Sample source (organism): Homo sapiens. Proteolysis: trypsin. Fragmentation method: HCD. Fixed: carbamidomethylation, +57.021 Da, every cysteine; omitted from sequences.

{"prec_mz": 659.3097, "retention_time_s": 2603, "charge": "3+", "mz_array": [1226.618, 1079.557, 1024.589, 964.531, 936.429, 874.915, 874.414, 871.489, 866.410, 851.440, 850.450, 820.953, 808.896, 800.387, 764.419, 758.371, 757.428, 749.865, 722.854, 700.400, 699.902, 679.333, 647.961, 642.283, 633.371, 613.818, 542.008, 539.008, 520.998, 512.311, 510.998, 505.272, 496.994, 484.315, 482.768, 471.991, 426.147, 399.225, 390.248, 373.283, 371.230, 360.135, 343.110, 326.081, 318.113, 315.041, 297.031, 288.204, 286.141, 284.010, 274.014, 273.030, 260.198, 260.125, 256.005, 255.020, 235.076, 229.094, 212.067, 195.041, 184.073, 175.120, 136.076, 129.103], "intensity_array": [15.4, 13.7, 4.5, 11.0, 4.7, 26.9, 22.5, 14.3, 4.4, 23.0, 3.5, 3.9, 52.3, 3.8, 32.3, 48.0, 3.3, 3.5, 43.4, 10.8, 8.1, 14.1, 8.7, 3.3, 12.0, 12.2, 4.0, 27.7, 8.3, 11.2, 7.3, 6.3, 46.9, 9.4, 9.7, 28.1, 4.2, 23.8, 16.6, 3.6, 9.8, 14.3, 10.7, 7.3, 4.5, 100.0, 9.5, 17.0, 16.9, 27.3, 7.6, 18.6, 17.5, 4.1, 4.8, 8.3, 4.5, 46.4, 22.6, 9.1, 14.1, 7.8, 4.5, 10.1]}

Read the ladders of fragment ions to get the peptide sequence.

Precursor: m/z 659.3097; charge: 3+; neutral mass: 1974.907 Da.

The y series goes from the C-terminus, and its starting value is water plus a proton (19.018):
y1 175.120: +156.102 = R
y3 390.248: +215.128 = perhaps K + S (order unknown)
y4 505.272: +115.024 = D
y5 633.371: +128.099 = K
y6 764.419: +131.048 = M
y7 851.440: +87.021 = S
y8 964.531: +113.091 = L/I
y9 1079.557: +115.026 = D
y10 1226.618: +147.061 = F
Gap from the last y ion to MH+: 749.30 = an open gap

b ladder from the N-terminus, baseline proton = 1.007:
b2 229.094: +228.087 = perhaps M + P, or N + N (order unknown)
b3 360.135: +131.041 = M

The complement of y 1226.618 lies 390.17 from b 360.135: an open gap

These singly charged ions give only part of the sequence: [228.087 Da]M[390.17 Da]FDLSMKD[215.128 Da]R. L stands for leucine or isoleucine, which have the same mass.

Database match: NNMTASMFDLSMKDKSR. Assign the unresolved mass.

228.087 = NN (calculated 228.086)
390.17 = TASM (calculated 390.157)
215.128 = KS (calculated 215.127)
Whole peptide: calculated 1974.896 Da, measured 1974.907.

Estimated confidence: high, 99%
Fragment assignments: 175.120 [y_1], 212.067 [b_2-NH3], 229.094 [b_2], 260.125 [internal TAS], 343.110 [b_3-NH3], 360.135 [b_3], 390.248 [y_3], 482.768 [y_8++], 505.272 [y_4], 613.818 [y_10++], 633.371 [y_5], 679.333 [y_11++], 722.854 [y_12++], 749.865 [y_13-NH3++], 758.371 [y_13++], 764.419 [y_6], 800.387 [y_14-NH3++], 808.896 [y_14++], 851.440 [y_7], 874.414 [y_15++], 874.915 [y_15++ iso1], 964.531 [y_8], 1079.557 [y_9], 1226.618 [y_10]